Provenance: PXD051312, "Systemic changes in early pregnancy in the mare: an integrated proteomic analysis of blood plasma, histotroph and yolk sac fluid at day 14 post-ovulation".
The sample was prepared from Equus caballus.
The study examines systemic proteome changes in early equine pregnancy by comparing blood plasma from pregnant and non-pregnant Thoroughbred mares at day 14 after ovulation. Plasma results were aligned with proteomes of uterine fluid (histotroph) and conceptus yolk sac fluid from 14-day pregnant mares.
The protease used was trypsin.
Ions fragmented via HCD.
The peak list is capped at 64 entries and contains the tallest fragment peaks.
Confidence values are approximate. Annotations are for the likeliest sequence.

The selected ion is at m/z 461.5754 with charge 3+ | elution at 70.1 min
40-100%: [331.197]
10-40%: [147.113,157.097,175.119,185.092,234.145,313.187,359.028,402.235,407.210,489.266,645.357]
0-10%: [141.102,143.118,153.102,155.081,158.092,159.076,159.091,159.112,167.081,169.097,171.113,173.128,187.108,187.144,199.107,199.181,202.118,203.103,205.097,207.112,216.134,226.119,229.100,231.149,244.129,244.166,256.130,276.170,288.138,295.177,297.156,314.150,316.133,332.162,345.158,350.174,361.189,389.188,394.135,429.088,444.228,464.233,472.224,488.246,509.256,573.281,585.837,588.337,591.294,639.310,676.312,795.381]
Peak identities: y3 at 331.197, y5 at 489.266, y2 at 234.145, y1 at 147.113, y7 at 645.357, int PS at 185.092, y3-H2O^2 at 157.097, y3-H2O at 313.187, y4 at 402.235, b3 at 407.210, int GVS-H2O at 226.119, y2-H2O at 216.134, b2 at 276.170, int VS at 187.108, int PS-H2O at 167.081, int GVS at 244.129, y6 at 588.337, int AP at 169.097, b7-H2O^2 at 389.188, int SA at 159.076, int VS-CO at 159.112, b7 at 795.381, int AP-CO at 141.102, int MPS at 316.133, b5-H2O at 573.281, int FG at 205.097, b5 at 591.294, int PSF at 332.162, int KMPS at 444.228, int MP at 229.100, int PSFGV at 488.246, int SAP at 256.130, int PSF-H2O at 314.150
Shortlist: {"FKMPSFGVSAPSK": 0.99}
Molecular formula: C64H99N15O17S
Calculated monoisotopic mass: 1381.7064 Da
Precursor error: -1.5 ppm
Intensity explained: 70%
Backbone bonds with an ion: 10 of 12
Observed mass: 1381.704 Da
Order not shown by the fragments: F1-K2, P4-S5